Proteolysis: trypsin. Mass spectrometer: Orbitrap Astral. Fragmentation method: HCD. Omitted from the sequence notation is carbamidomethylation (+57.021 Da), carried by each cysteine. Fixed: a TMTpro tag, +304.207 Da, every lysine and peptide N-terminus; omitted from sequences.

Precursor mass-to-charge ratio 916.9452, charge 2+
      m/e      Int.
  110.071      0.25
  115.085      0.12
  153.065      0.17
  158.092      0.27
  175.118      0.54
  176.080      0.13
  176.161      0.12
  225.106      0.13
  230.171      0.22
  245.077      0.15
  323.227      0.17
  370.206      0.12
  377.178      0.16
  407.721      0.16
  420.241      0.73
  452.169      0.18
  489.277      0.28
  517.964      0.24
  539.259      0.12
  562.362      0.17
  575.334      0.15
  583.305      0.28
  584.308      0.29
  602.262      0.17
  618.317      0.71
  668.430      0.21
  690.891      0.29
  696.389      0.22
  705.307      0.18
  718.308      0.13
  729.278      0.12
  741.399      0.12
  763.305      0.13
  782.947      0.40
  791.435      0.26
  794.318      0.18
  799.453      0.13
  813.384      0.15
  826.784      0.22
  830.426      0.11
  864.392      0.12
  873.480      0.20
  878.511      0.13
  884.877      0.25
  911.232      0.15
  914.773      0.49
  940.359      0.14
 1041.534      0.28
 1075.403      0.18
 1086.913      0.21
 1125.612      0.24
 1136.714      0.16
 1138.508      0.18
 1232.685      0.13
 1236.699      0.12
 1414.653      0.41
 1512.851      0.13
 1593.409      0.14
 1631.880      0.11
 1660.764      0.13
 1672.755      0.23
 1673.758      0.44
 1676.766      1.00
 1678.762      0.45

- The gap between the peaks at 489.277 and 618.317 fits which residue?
  The spacing comes out at 129.040. That corresponds to glutamate (E), residue mass 129.043.

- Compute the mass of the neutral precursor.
  By the relation M = (m/z − 1.00728) × 2, M is 1831.876 Da.

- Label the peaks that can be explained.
  m/z 158.092: y1-NH3
m/z 175.118: y1
m/z 420.241: b1
m/z 489.277: y4
m/z 583.305: b2
m/z 618.317: y5
m/z 696.389: b3
m/z 864.392: y7

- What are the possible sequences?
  {"DYILCMDESNLR": "99%"}

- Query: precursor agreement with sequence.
  The expected m/z is 916.9457, making the error -0.6 ppm.